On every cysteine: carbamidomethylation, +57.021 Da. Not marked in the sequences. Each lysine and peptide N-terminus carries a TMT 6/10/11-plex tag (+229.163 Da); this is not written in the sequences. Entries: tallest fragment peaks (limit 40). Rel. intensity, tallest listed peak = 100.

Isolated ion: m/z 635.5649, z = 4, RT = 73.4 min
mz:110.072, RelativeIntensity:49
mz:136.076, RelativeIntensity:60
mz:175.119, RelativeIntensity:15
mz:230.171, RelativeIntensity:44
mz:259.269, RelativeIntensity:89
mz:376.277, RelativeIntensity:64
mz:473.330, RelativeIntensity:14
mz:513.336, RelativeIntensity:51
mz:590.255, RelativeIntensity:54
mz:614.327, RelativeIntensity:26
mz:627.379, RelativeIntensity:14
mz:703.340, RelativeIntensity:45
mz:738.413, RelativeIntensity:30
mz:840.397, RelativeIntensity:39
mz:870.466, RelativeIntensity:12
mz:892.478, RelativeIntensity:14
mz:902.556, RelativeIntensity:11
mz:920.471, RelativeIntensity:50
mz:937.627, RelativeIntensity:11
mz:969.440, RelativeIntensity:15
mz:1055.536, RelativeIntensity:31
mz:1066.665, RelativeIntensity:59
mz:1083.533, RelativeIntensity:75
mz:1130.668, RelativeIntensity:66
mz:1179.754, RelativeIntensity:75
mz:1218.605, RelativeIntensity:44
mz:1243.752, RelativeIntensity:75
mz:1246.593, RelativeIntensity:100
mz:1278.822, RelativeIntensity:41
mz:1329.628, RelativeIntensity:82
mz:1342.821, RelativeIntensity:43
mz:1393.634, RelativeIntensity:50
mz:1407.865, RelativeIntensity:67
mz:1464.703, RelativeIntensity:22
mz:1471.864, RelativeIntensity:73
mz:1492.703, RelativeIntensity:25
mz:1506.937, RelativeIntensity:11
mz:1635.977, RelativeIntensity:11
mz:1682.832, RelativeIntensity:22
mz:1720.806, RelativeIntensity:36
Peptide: RFEEEYYM[Oxidation]YLDQNHK
Match confidence: very strong, 99%
Mods: oxidation on M8; Chemical formula: C109[13C]8H169N25[15N]2O34S; Calculated mass: 2538.2255 Da; Explained intensity: 48%; Source protein: ATP synthase subunit alpha (atpA, P37808); Observed mass: 2538.230 Da
Fragment assignments:
mz,ion
110.072,Imm-H
136.076,Imm-Y
230.171,cleaved tag
376.277,y1
513.336,y2
627.379,y3
738.413,y4-NH3
870.466,y5
892.478,a5
920.471,b5
1055.536,a6
1083.533,b6
1218.605,a7
1246.593,b7
1329.628,b8-CH4SO
1393.634,b8
1492.703,b9-CH4SO
1720.806,b11-CH4SO
Further peaks fit a co-eluting peptide: KM[Oxidation]PAVELVEVEHLGNEDR (4+, m/z 635.60): y1 175.119, y5 590.255, y6 703.340, y7 840.397, b4 902.556, y8 969.440, b6 1130.668, b7 1243.752, b8 1342.821, b9 1471.864

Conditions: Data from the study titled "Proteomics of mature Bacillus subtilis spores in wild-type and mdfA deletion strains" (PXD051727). Sample organism: Bacillus subtilis PY79. Recorded for this sample: strain: PY79; material: mature spores; extract: high pH reversed-phase peptide fraction; fraction: 3. Protease: trypsin. The instrument was Orbitrap Fusion.